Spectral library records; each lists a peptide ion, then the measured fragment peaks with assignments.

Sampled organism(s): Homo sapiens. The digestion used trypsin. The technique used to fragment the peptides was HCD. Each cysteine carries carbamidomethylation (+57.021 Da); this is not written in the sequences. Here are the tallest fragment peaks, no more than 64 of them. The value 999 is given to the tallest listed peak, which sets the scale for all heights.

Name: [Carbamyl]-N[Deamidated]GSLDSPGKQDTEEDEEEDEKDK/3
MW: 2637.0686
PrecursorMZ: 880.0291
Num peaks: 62
129.102 595 y1-H2O
147.113 286 y1
159.040 216 b1
173.056 201
173.129 234
184.072 366
204.134 228
216.062 423 b2
240.134 313
242.077 239
244.165 264
245.076 244 internal ED
260.087 322
262.140 310 y2
275.098 217 a3
283.176 571 internal PGK
285.083 729 b3-H2O
303.093 804 b3
305.183 302
316.150 247 internal SLD
327.167 172
341.218 999
355.161 192
373.172 226 y6-H2O²⁺
374.119 176 internal EED
390.235 286 y3
398.168 219 b4-H2O
411.235 178 internal PGKQ
433.239 316
470.189 192
488.198 260 internal DEKD
519.276 503 y4
526.261 291 internal PGKQD
575.231 173
605.287 313
627.311 203 internal PGKQDT
634.305 296 y5
763.347 270 y6
777.333 224
787.330 233
858.402 201
866.359 203
871.893 200
885.394 173
892.388 342 y7
949.388 245
1001.440 194
1001.919 313 y17-H2O²⁺
1010.925 944 y17²⁺
1021.434 387 y8
1045.439 221 y18-H2O²⁺
1054.439 354 y18²⁺
1054.943 581 y18²⁺+i
1064.412 210
1102.955 215 y19-H2O²⁺
1112.461 192
1136.456 492 y9
1265.500 326 y10
1394.548 262 y11
1495.596 252 y12
1610.625 198 y13
1611.621 220 y13+i
Assignment confidence: 99%

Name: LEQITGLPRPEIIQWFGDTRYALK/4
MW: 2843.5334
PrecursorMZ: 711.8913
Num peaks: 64
197.128 266
214.155 295 internal QI-CO
215.139 999 a2
240.098 191 internal EQ-H2O
242.150 252 internal QI
243.134 698 b2
258.109 110 internal EQ
371.193 741 b3
376.228 320 y6²⁺
383.194 98
471.291 174
472.295 175
535.787 202 y9²⁺
592.994 484
629.320 95
633.899 283
646.863 229
647.108 435
647.357 179
684.340 107 y11-NH3²⁺
693.357 102
697.380 208 y17³⁺
697.711 379 y17³⁺+i
706.427 103 internal PRPEII
708.608 172
751.449 574 y6
754.079 386 y19³⁺
758.426 180
787.763 631 y20³⁺
815.754 106
823.936 107
825.459 341 y21³⁺
825.793 709 y21³⁺+i
826.453 424
834.483 255 b8-H2O
848.449 223
862.139 326
864.486 295
866.475 192 y7
868.146 289 y22³⁺
905.489 171 y8-H2O
911.496 96
919.493 179
923.494 959 y8
925.487 203
953.484 175
977.573 291
1004.581 224
1045.568 308 y17²⁺
1070.565 844 y9
1088.634 95
1105.648 463 b10
1106.637 174
1108.090 99
1108.590 208
1130.613 176 y19²⁺
1131.122 270 y19²⁺+i
1181.140 550 y20²⁺
1218.725 186
1219.711 180
1256.638 549 y10
1257.643 579 y10+i
1384.696 203 y11
1611.828 101
Assignment confidence: 99%

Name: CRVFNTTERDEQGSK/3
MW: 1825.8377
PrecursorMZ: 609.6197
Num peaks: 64
120.081 74 immonium F
129.102 753 y1-H2O
130.086 502 y1-NH3
133.044 70 a1
136.076 139
147.113 659 y1
173.092 93
199.108 64
216.135 97 y2-H2O
218.150 71
231.116 115
234.145 281 y2
235.145 137
244.130 71
291.167 238 y3
294.182 128
300.112 123 b2-NH3
317.139 73 b2
330.184 170
355.071 94
393.250 114
401.222 209
402.198 77 y4-NH3
410.203 119 y7²⁺
419.225 138 y4
510.762 115
548.268 130 y5
559.760 99
563.273 97 b4
573.307 620
576.799 96
577.301 319
579.284 277
591.789 87
592.277 80
594.944 150
597.614 136
598.275 197
603.617 633 precursor-H2O³⁺
603.949 999 precursor-NH3³⁺
640.296 414 b10²⁺
677.319 160 b5
690.822 137
704.817 485 b11²⁺
713.330 123
754.852 96
755.860 188 y13²⁺
760.347 63
768.849 341 b12²⁺
778.367 73 b6
783.362 218
788.846 80 b13-NH3²⁺
797.357 637 b13²⁺
808.421 66
818.362 89
818.869 129
826.370 65
826.874 347
831.866 179 b14-H2O²⁺
832.365 226 b14-NH3²⁺
840.874 585 b14²⁺
849.382 75
849.879 329
1008.456 77 b8
Assignment confidence: 99%

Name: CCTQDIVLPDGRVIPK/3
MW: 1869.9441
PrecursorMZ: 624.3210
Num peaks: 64
101.072 49 immonium Q
120.081 85
129.103 170 y1-H2O
130.086 93 y1-NH3
133.043 151 a1
136.076 57
139.050 98
147.113 232 y1
173.129 48
178.065 293
185.165 82 internal IV-CO
199.181 151
201.123 75 internal DI-CO
213.160 57 internal IV
226.155 102 y2-H2O
227.176 67
229.117 49 internal DI
230.059 101
230.113 56 internal TQ
244.094 49 internal QD
244.166 441 y2
293.075 48 a2
301.187 130
321.069 174 b2
331.106 64
335.225 89 y6²⁺
345.140 74 internal TQD
375.649 69
389.646 50
422.116 85 b3
426.282 46 internal GRVI
441.264 373 y8²⁺
458.224 50 internal TQDI
497.806 131 y9²⁺
525.277 45 internal PDGRV
550.175 52 b4
603.879 58 y11²⁺
638.363 169 internal PDGRVI
647.193 64 b5-H2O
665.202 370 b5
669.442 224 y6
687.445 48
688.434 45
737.421 201
750.294 45 a6
751.441 61
753.425 101
760.272 65 b6-H2O
775.948 108 y14²⁺
778.288 246 b6
784.472 63 y7
792.365 47
815.537 61
850.520 51
864.500 47 y8-NH3
877.355 123 b7
881.521 999 y8
963.593 72
970.465 51
971.445 59
972.462 105
973.527 51
994.605 202 y9
1093.676 101 y10
Assignment confidence: 99%

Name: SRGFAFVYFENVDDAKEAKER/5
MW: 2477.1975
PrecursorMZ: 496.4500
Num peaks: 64
101.072 33
102.056 60 immonium E
103.055 44
104.053 40
110.072 75
119.050 49
120.081 999 immonium F
129.103 351
130.065 36
130.086 48
136.076 852 immonium Y
143.118 165
147.113 63
170.060 85
171.113 49
173.129 157
175.119 204 y1
186.124 70
187.087 35
187.144 77
201.123 65
207.149 209
215.139 51
226.082 36 internal EN-H2O
233.165 36
235.144 160
244.093 45 internal EN
249.123 84 internal FE-CO
249.160 80
272.172 62
277.118 52 internal FE
283.144 175
304.162 44 y2
319.674 33
391.162 33 internal FEN
416.238 83 y7²⁺
449.189 34
473.751 56 y8²⁺
486.306 99
491.274 91 a5
503.295 88 y4
519.269 178 b5
531.266 119 y9²⁺
547.300 266
580.798 41 y10²⁺
612.249 51
620.326 44
632.337 147 y5
637.821 84 y11²⁺
638.337 226 a6
666.335 285 b6
693.338 74 y12-H2O²⁺
702.341 60 y12²⁺
733.412 45
737.411 73 a7
738.425 33
760.435 50 y6
765.404 85 b7
775.873 50 y13²⁺
831.471 54 y7
832.474 56 y7+i
946.494 38 y8
1061.529 77 y9
1062.519 55
Assignment confidence: 90%